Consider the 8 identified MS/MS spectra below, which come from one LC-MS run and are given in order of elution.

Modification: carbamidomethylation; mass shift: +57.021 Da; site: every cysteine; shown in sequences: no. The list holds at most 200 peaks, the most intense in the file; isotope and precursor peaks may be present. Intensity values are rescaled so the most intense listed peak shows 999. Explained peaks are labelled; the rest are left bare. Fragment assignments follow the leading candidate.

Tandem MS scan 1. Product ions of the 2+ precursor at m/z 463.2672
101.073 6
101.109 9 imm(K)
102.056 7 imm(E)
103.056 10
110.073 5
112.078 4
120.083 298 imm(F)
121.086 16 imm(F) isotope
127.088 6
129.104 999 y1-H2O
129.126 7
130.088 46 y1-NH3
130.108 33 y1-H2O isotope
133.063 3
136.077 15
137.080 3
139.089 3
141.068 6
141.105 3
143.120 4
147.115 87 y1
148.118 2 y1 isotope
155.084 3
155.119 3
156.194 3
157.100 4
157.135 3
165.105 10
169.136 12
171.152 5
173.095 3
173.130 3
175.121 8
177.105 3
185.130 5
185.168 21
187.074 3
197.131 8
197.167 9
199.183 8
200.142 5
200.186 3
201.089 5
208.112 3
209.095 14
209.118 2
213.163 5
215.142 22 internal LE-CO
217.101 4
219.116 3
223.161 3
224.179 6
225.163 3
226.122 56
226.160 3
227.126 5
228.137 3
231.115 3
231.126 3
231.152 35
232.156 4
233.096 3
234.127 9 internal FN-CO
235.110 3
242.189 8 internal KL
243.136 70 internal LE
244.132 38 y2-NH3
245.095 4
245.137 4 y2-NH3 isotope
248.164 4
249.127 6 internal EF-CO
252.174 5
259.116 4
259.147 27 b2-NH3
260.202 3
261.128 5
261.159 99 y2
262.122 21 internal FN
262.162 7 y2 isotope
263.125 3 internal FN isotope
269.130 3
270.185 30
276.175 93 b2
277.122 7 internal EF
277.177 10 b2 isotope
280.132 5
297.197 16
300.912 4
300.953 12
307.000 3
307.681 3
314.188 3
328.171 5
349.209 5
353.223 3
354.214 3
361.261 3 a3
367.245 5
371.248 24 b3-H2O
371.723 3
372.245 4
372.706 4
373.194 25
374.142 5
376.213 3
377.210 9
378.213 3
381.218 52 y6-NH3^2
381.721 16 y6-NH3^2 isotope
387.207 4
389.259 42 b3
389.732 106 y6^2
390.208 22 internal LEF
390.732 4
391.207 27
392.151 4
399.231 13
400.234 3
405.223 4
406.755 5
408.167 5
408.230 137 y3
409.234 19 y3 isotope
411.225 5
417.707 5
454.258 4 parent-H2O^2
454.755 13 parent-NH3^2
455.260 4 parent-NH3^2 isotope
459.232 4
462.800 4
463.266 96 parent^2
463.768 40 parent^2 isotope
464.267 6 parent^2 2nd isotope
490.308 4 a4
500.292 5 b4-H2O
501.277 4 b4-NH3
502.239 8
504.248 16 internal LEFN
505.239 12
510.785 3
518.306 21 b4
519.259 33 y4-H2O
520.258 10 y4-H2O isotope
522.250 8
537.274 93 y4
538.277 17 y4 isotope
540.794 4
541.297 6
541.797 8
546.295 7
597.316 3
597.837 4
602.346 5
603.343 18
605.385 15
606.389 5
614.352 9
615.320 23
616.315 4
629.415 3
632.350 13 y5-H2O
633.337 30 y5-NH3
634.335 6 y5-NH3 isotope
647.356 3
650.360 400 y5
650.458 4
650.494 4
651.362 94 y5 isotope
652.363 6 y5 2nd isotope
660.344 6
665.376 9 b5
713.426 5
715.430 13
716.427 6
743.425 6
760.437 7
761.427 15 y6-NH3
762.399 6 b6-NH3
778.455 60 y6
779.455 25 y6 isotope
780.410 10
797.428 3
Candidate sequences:
1. FKLEFNK, 0.99
Elemental formula: C45H68N10O11; Precursor neutral mass: 924.520 Da; Order not fixed by the main ion series: none

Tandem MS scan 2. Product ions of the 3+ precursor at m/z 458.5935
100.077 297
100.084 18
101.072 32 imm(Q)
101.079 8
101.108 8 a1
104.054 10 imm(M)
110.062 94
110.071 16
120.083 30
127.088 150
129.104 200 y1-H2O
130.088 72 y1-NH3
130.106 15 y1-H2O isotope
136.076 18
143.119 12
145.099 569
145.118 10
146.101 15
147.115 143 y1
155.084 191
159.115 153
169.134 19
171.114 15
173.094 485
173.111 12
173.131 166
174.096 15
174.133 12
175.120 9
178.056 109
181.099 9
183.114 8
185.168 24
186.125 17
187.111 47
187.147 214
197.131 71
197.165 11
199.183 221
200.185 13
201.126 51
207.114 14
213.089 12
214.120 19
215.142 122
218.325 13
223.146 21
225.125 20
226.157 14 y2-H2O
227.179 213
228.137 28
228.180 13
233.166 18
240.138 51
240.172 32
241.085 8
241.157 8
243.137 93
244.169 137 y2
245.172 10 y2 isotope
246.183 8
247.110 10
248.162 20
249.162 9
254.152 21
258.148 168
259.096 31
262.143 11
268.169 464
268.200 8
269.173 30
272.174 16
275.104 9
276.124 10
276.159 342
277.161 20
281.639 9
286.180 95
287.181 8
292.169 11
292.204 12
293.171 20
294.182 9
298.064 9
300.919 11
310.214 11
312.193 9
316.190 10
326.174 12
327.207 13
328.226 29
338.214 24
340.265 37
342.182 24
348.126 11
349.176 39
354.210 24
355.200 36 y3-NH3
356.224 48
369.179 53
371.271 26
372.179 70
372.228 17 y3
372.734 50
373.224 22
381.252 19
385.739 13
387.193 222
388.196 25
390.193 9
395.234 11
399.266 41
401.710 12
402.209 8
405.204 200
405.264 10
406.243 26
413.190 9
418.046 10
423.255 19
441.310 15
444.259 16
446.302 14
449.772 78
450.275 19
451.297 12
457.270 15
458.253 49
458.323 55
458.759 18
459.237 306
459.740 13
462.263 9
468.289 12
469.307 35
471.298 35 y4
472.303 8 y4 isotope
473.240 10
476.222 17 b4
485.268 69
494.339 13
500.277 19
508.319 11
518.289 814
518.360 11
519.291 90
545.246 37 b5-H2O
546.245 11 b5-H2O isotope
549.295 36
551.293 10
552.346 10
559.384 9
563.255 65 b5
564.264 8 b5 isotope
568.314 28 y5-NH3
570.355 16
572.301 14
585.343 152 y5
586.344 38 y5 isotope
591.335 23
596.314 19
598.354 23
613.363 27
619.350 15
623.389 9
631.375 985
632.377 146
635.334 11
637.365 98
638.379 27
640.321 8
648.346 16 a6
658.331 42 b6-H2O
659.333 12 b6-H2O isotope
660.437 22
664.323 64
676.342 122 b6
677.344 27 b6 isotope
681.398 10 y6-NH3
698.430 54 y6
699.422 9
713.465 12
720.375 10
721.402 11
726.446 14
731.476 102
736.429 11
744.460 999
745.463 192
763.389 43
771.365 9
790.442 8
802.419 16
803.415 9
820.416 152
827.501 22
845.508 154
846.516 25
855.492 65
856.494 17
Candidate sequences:
1. KSMESLLNVQPK, 0.90
Elemental formula: C59H104N16O19S; Precursor neutral mass: 1372.759 Da; Order not fixed by the main ion series: K1-E4
Probable co-eluting peptide: ATLLLEEK [z=2] - b2 173.094, y2 276.159, b3 286.180, b4 399.266, y3 405.204, y4 518.289, y5 631.375, y6 744.460, y7 845.508

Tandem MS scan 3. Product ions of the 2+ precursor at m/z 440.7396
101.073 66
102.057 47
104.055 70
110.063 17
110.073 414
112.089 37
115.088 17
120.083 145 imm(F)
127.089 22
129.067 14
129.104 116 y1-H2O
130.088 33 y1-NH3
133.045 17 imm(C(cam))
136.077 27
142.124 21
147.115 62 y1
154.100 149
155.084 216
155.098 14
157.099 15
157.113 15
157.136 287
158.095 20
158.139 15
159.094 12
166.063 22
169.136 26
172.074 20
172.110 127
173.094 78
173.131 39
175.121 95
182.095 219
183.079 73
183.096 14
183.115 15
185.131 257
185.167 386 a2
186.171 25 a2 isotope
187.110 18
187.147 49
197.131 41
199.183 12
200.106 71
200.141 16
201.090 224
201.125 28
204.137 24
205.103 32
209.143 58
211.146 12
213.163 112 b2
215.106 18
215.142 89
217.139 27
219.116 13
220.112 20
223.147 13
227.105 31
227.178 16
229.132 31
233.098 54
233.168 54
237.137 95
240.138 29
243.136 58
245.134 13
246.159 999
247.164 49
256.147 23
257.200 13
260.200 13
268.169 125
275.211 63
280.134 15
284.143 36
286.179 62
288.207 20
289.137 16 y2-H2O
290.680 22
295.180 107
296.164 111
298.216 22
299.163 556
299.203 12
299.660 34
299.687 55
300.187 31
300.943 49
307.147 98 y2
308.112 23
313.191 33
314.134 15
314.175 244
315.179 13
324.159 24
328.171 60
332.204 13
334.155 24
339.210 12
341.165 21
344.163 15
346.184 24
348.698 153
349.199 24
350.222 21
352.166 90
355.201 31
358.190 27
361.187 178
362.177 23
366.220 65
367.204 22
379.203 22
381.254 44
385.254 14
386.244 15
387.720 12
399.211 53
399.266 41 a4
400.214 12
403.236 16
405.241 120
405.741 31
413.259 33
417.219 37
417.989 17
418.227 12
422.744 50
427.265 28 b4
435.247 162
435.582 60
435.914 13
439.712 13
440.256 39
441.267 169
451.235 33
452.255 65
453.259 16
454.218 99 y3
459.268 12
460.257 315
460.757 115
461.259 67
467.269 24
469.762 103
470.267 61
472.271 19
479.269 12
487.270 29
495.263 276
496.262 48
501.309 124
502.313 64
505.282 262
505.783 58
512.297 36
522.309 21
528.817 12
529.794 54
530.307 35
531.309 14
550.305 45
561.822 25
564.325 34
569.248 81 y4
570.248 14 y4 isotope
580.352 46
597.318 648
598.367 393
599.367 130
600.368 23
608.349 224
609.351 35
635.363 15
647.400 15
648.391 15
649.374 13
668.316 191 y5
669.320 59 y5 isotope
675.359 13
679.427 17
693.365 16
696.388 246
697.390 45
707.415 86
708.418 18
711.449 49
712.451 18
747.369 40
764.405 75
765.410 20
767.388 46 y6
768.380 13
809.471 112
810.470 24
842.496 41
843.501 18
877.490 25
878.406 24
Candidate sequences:
1. LVVDFCK, 0.90
Elemental formula: C40H65N9O11S; Species: Carnobacterium divergens; Precursor neutral mass: 879.465 Da; Order not fixed by the main ion series: none
Probable co-eluting peptide: QAIAELVHVDAR [z=3] - y1 175.121, b2 200.106, y2 246.159, b3 313.191, y3 361.187, y4 460.257, y5 597.318, y6 696.388, y7 809.471

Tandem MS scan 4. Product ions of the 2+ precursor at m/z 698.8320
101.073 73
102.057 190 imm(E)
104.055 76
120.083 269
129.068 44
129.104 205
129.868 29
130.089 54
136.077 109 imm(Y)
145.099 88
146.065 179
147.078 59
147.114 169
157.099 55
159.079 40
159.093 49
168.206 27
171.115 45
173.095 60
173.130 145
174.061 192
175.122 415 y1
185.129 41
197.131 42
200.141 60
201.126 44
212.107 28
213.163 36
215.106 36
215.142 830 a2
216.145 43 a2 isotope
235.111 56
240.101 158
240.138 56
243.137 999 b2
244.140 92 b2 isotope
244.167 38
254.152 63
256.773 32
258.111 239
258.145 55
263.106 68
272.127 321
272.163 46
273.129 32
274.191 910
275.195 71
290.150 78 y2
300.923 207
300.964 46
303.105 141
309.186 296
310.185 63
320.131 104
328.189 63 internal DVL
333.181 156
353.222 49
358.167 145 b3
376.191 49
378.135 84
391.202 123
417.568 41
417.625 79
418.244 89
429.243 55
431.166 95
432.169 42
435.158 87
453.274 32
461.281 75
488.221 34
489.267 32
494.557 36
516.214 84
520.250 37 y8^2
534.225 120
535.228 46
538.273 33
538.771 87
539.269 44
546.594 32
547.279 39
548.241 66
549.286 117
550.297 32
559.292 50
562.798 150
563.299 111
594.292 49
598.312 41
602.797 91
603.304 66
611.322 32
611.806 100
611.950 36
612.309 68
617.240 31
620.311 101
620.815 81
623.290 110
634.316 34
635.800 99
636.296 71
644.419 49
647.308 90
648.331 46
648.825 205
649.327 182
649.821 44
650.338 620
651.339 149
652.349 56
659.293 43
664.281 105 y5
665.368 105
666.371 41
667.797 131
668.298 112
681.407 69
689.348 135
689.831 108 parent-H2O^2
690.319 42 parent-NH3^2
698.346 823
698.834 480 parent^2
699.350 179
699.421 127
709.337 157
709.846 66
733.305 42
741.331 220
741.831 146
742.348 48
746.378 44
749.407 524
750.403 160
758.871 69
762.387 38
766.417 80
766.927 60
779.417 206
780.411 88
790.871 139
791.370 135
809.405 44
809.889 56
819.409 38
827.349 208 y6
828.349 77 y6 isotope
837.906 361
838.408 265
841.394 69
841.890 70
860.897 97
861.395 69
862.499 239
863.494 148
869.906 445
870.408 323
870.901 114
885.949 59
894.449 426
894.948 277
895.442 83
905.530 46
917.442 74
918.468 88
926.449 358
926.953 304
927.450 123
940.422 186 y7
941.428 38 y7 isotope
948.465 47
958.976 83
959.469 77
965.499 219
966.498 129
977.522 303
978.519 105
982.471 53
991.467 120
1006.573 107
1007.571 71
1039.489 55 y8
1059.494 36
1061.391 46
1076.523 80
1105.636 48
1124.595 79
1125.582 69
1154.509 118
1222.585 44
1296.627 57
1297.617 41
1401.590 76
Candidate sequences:
1. LEDVLYCDVDR, 0.99
Elemental formula: C59H93N15O22S; Precursor neutral mass: 1395.649 Da; Order not fixed by the main ion series: L1-E2, C7-V9

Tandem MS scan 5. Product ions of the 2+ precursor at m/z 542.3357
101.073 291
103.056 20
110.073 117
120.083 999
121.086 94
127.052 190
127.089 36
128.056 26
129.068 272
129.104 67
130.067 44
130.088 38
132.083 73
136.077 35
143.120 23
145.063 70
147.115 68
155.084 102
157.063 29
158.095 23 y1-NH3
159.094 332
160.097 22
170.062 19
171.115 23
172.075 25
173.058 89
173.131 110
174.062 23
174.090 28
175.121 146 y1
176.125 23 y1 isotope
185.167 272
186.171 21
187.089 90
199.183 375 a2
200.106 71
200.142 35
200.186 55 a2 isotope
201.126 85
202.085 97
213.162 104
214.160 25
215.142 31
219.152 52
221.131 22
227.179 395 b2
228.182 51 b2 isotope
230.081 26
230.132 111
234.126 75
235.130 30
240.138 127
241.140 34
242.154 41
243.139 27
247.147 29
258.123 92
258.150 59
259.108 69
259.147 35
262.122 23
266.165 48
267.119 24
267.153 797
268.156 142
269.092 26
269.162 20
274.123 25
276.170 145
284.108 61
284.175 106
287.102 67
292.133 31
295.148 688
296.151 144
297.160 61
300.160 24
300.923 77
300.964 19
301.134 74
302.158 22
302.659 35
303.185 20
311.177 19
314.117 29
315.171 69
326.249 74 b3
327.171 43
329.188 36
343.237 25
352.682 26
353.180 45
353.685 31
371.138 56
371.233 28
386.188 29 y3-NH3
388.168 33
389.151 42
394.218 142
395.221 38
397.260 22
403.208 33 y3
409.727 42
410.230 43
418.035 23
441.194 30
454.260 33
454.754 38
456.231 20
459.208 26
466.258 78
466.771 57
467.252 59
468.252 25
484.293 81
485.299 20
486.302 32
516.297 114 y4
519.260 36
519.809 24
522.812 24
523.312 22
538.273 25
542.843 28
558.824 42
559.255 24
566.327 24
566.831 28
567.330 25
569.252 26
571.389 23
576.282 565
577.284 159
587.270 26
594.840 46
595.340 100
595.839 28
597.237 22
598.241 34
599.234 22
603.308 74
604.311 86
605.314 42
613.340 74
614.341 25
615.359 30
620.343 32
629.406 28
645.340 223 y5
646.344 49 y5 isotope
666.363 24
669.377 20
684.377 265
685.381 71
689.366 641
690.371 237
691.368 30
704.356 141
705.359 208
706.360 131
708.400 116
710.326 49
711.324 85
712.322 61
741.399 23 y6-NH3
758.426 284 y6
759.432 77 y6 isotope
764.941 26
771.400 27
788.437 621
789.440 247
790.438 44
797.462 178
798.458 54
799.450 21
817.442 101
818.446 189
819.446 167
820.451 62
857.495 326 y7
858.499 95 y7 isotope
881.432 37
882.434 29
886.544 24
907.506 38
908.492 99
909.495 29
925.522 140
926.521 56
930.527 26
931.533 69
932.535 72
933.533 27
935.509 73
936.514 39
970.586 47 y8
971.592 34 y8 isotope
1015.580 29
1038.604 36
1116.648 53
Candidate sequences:
1. ILVIEINNR, 0.90
Elemental formula: C48H86N14O14; Precursor neutral mass: 1082.657 Da; Order not fixed by the main ion series: none
Probable co-eluting peptide: GAAWNSIQIAESLHK [z=3] - b2 129.068, y1 147.115, b3 200.106, y2 284.175, y3 397.260, y4 484.293, y5 613.340, y6 684.377, y7 797.462, y8 925.522, y9 1038.604

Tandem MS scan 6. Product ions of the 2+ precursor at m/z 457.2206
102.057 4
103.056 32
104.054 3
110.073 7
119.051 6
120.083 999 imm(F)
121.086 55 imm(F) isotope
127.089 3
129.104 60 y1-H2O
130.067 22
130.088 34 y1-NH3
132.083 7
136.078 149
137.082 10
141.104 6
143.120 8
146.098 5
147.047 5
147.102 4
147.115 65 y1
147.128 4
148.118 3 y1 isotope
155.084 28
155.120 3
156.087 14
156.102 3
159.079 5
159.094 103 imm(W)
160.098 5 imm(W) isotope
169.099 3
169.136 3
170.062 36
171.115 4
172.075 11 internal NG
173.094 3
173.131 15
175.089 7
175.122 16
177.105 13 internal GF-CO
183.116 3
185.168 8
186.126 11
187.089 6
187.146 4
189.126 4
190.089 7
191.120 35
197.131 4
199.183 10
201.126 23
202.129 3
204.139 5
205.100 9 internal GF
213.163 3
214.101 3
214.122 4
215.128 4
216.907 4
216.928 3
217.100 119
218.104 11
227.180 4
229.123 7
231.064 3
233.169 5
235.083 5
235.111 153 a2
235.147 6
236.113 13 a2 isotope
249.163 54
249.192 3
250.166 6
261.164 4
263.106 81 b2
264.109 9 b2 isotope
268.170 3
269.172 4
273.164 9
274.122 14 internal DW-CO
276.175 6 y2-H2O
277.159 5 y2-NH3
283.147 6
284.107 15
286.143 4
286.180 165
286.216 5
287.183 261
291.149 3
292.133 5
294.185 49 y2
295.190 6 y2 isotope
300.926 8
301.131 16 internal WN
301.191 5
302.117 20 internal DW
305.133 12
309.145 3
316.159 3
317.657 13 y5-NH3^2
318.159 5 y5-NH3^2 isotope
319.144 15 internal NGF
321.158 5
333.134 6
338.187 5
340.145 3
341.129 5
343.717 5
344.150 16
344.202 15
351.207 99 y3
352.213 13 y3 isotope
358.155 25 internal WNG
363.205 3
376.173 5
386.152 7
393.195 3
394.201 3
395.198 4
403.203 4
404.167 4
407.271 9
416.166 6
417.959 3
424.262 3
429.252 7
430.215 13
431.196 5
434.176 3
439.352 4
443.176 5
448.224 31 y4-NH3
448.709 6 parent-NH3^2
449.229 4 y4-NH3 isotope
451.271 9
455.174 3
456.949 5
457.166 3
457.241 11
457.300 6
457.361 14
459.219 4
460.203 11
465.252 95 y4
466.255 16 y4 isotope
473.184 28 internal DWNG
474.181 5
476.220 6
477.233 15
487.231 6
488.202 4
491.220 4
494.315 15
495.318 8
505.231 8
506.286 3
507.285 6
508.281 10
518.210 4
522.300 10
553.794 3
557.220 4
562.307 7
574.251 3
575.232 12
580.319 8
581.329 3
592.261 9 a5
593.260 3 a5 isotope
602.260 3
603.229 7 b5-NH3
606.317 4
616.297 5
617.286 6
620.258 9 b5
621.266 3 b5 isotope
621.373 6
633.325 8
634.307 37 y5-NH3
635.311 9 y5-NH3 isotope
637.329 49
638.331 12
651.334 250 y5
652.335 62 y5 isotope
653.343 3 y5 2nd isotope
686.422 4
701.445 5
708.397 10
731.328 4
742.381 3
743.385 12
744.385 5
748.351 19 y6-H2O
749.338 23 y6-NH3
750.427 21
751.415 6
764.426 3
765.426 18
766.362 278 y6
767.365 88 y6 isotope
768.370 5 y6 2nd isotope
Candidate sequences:
1. FDWNGFK, 0.99
Elemental formula: C45H56N10O11; Species: Carnobacterium divergens; Precursor neutral mass: 912.427 Da; Order not fixed by the main ion series: none

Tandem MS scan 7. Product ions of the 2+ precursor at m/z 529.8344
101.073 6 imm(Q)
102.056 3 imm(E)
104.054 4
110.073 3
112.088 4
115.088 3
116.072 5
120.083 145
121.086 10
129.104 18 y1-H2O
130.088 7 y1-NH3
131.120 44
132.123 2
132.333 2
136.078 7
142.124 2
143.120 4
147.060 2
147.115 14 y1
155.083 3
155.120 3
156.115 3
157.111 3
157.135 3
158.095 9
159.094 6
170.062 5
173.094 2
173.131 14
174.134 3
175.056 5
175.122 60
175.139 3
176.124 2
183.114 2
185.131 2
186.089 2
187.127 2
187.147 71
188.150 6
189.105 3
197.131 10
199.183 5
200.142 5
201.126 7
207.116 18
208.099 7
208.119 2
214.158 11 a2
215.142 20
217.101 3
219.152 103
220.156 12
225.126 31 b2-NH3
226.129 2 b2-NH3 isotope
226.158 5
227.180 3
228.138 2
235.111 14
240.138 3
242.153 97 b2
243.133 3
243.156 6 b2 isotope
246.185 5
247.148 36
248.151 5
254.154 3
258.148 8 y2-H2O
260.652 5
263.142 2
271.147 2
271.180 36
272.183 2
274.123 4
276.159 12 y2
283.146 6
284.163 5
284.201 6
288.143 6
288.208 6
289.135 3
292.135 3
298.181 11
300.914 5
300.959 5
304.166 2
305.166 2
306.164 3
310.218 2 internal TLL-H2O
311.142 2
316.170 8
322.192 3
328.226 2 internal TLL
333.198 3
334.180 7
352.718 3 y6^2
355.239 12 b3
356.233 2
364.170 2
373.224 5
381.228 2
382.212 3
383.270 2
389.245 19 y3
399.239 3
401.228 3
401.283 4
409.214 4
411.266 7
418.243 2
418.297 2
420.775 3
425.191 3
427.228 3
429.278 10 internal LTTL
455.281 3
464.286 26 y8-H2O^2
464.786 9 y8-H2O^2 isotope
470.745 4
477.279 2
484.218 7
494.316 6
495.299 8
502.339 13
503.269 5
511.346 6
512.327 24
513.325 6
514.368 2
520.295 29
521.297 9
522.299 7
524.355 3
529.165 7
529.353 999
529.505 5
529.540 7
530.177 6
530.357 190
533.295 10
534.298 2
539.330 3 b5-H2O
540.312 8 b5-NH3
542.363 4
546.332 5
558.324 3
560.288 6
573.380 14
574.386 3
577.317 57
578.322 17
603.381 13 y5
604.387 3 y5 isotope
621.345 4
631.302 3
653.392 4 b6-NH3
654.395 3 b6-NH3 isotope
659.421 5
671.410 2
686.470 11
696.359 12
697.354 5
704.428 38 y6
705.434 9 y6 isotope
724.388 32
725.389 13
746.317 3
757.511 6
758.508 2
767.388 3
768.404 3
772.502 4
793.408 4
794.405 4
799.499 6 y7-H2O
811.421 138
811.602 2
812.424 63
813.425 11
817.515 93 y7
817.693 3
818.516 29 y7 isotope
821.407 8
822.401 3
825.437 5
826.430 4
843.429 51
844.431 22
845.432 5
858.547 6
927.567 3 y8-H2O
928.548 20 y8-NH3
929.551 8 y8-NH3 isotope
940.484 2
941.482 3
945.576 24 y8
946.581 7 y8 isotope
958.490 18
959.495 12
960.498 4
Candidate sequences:
1. IQLTTLLEK, 0.99
Elemental formula: C48H87N11O15; Precursor neutral mass: 1057.654 Da; Order not fixed by the main ion series: T5-L6
Probable co-eluting peptide: VFSFGPTFR [z=2] - y1 175.122, b2 247.148, y2 322.192, b3 334.180, y4 520.295, y5 577.317, y6 724.388, y7 811.421, y8 958.490

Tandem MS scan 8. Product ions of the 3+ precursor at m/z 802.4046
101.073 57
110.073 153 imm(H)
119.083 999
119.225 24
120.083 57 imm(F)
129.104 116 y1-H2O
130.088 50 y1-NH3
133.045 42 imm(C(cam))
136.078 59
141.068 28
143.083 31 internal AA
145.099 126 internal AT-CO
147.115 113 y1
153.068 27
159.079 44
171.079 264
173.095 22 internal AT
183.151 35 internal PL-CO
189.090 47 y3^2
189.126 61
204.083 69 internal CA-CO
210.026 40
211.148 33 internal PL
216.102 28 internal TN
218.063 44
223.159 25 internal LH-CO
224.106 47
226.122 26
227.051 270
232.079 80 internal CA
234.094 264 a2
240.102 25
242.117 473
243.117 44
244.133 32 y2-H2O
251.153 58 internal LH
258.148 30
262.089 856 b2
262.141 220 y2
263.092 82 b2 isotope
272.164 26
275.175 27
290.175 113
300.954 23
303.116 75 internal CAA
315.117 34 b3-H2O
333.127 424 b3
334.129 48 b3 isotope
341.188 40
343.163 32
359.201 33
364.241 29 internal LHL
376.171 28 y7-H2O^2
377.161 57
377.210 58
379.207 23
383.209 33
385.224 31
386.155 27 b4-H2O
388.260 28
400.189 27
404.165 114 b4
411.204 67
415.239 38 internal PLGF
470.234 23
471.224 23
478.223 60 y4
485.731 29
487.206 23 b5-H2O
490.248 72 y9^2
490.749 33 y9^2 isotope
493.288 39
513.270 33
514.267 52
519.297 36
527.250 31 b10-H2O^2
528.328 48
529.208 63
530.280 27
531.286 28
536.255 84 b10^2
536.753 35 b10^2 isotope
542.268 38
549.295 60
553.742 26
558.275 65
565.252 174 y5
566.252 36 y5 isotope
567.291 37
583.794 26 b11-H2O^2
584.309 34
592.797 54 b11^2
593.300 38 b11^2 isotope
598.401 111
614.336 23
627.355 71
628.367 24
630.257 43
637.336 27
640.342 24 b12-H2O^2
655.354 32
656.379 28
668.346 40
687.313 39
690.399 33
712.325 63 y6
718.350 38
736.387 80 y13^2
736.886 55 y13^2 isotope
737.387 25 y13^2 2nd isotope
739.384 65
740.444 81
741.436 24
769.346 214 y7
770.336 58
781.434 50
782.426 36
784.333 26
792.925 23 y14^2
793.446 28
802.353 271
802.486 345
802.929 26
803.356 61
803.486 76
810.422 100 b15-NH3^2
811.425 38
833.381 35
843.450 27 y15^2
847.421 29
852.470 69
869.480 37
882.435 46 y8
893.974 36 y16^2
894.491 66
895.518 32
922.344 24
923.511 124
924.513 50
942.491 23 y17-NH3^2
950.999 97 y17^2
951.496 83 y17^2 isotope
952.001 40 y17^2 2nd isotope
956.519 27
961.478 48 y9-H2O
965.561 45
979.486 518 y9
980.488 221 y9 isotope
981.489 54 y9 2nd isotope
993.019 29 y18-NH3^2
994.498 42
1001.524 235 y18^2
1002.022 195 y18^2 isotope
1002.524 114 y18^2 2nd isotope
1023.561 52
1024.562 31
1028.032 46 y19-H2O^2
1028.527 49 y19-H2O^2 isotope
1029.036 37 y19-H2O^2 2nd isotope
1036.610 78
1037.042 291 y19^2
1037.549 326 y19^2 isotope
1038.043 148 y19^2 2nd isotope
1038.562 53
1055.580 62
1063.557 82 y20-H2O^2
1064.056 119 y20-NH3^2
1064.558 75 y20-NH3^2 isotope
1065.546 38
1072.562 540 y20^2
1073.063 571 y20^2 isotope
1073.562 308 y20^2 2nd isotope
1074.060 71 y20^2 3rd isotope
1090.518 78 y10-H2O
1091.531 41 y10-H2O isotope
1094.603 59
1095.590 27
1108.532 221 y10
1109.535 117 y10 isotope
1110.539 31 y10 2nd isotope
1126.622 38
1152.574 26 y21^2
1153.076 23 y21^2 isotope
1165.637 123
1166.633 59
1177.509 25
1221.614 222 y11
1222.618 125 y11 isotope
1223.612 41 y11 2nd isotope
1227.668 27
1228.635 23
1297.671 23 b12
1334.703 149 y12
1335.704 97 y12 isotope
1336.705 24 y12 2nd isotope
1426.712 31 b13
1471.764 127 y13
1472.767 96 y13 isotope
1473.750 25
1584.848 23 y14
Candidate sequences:
1. TCAATNTTLHLIEPLGFSTDDK, 0.99
Elemental formula: C103H165N27O37S; Species: Carnobacterium divergens; Precursor neutral mass: 2404.192 Da; Order not fixed by the main ion series: none

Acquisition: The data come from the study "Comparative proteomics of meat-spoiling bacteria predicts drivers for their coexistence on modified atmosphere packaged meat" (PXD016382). Experimental condition: material: bacterial cells; medium: meat simulation medium; time: exponential growth phase. The peptides come from proteins digested with trypsin. Instrument = Q Exactive HF-X; fragmentation = HCD.